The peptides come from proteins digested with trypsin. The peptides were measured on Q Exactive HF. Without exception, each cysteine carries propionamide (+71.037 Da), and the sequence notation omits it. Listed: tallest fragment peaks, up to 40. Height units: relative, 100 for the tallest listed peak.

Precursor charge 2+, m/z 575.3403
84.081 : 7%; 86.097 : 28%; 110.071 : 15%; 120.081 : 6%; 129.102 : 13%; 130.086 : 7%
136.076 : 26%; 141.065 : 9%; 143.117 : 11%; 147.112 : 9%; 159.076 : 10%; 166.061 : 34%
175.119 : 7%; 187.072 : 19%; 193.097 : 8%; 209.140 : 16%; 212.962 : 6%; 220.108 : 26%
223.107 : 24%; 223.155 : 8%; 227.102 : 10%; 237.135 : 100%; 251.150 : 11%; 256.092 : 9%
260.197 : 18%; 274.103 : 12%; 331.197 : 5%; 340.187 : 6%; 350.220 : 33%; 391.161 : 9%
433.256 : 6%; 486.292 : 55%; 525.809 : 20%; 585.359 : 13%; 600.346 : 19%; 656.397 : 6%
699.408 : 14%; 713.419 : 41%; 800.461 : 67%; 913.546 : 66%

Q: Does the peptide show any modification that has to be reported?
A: No, none to report.

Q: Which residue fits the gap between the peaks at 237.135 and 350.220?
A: Difference 113.085, in line with leucine or isoleucine (L/I) (residue mass 113.084).

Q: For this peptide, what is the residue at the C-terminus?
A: The residue is arginine (R).

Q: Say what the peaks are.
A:
86.097 → immonium L/I
110.071 → immonium H
175.119 → y1
209.140 → a2
223.155 → internal HI-CO
237.135 → b2
251.150 → internal HI
350.220 → b3
433.256 → b4-H2O
525.809 → y10++
600.346 → y6
699.408 → y7
800.461 → y8
913.546 → y9

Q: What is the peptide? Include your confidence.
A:
* VHITVSGLAPR - 0.99
Further peaks fit a co-eluting peptide: ADSYGAVPELK, charge 2, m/z 575.29; its peaks: y1 147.112, b2 187.072, y2 260.197, b3 274.103, y4 486.292, y5 585.359, y6 656.397, y7 713.419